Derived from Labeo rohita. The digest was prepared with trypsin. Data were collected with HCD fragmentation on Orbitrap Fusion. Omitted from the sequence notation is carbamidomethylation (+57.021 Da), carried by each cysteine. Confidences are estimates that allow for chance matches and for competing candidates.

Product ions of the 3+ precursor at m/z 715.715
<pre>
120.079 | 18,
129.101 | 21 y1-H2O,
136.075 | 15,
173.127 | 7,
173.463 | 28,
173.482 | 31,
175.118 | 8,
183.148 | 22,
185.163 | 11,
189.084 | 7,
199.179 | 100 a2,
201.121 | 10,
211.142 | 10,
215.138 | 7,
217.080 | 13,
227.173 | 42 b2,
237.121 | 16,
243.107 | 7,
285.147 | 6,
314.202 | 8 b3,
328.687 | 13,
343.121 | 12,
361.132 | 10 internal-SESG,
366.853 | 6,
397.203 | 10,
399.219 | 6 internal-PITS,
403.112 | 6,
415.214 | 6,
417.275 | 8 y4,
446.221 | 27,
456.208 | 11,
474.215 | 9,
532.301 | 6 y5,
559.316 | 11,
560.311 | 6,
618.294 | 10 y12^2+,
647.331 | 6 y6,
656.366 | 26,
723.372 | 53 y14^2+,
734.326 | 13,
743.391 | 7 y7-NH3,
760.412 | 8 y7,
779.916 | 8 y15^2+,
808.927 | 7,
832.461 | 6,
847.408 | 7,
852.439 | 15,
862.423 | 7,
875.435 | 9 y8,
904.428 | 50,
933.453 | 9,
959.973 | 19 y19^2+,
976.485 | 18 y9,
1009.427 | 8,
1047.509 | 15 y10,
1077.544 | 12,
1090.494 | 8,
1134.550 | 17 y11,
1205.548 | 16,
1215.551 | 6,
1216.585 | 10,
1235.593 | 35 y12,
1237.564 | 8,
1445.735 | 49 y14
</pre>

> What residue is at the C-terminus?
K (lysine).

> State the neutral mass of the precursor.
In daltons, 2144.123, from (m/z − 1.00728) × 3.

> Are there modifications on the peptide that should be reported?
Negative.

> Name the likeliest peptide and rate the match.
ILSESGLPITSATDLDDAAKK (very high, 99%)
Probable co-eluting peptide: ILDSVGIEVDDTR (2+), giving y1 175.118, y6 734.326, y7 847.408, y8 904.428, y11 1205.548